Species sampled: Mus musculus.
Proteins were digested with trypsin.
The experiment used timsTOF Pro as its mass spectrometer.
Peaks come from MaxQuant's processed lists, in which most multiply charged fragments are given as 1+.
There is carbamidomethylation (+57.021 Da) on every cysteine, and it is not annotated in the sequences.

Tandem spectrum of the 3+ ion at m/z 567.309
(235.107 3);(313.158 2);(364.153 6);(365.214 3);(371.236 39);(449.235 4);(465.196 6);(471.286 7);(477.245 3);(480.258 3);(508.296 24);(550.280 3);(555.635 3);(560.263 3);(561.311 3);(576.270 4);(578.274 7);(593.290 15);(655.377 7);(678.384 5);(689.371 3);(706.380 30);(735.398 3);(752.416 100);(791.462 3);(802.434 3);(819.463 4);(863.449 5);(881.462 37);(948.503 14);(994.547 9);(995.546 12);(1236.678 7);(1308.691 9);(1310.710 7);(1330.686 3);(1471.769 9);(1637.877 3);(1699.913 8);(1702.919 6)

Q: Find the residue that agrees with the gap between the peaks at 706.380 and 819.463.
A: Delta = 113.083; match: leucine or isoleucine (L/I) (residue mass 113.084).

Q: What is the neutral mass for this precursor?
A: 1698.905 Da, calculated as (m/z − 1.00728) × 3.

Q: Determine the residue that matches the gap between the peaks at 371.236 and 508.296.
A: The difference is 137.060, which corresponds to histidine (H), residue mass 137.059.

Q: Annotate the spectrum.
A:
| m/z | ion |
|---|---|
| 371.236 | y3 +PVR |
| 508.296 | y4 +H |
| 655.377 | y5 +F |
| 752.416 | y6 +P |
| 881.462 | y7 +E |
| 994.547 | y8 +L |
| 1236.678 | y10 +EI |
| 593.290 | b5 |
| 706.380 | b6 +I |
| 819.463 | b7 +L |
| 948.503 | b8 +E |
| 735.398 | y6-NH3 |
| 863.449 | y7-H2O |
| 576.270 | b5-NH3 |
| 802.434 | b7-NH3 |
| 365.214 | a3 |
| 678.384 | a6 |
| 791.462 | a7 |
| 561.311 | precursor-H2O+++ |
| 1699.913 | precursor |
| 235.107 | int. YA |
| 364.153 | int. YAE |
| 465.196 | int. TYAE |

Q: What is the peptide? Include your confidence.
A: KTYAEILEPFHPVR
Confidence in the match: confident

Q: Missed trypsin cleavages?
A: 1: after K1.